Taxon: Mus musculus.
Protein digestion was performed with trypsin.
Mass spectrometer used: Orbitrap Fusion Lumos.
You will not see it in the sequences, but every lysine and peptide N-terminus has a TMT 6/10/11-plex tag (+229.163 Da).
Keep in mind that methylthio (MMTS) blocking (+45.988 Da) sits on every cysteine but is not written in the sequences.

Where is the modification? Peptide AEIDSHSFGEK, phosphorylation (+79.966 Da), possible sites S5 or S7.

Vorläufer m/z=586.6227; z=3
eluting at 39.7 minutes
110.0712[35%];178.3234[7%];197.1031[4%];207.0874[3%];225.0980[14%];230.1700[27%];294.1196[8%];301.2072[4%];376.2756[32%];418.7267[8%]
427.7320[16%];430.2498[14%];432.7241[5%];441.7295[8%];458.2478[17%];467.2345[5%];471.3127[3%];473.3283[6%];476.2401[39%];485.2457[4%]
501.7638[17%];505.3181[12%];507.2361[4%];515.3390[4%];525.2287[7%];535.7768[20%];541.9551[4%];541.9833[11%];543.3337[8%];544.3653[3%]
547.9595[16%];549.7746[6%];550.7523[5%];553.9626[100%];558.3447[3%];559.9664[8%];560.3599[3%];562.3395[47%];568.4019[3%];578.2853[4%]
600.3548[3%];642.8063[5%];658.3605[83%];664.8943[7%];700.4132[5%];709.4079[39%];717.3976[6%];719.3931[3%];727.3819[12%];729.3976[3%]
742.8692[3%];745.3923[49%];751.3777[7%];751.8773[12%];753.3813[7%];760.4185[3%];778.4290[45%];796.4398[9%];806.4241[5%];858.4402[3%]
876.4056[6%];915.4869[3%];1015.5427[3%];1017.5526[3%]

The answer is S7, corresponding to AEIDSHS(+79.97)FGEK. The modification must be on S7, not on S5, to fit b6 2+ at 441.7295, b5 at 745.3923 and y5 at 876.4056.

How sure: high, 99%
Peak annotations: 110.0712 H immonium | 197.1031 internal-SH-CO | 207.0874 internal-SH-H2O | 225.0980 internal-SH | 230.1700 whole tag | 301.2072 b1 | 376.2756 y1 | 430.2498 b2 | 432.7241 b6-H2O 2+ | 441.7295 b6 2+ | 458.2478 y6-H3PO4 2+ | 476.2401 b7-H3PO4 2+ | 501.7638 y7-H3PO4 2+ | 505.3181 y2 | 507.2361 y6 2+ | 515.3390 a3 | 525.2287 b7 2+ | 543.3337 b3 | 549.7746 b8-H3PO4 2+ | 550.7523 y7 2+ | 553.9626 precursor-H3PO4 3+ | 562.3395 y3 | 578.2853 b9-H3PO4 2+ | 642.8063 b10-H3PO4 2+ | 658.3605 b4 | 709.4079 y4 | 717.3976 a5 | 727.3819 b5-H2O | 745.3923 b5 | 778.4290 y5-H3PO4 | 876.4056 y5 | 915.4869 y6-H3PO4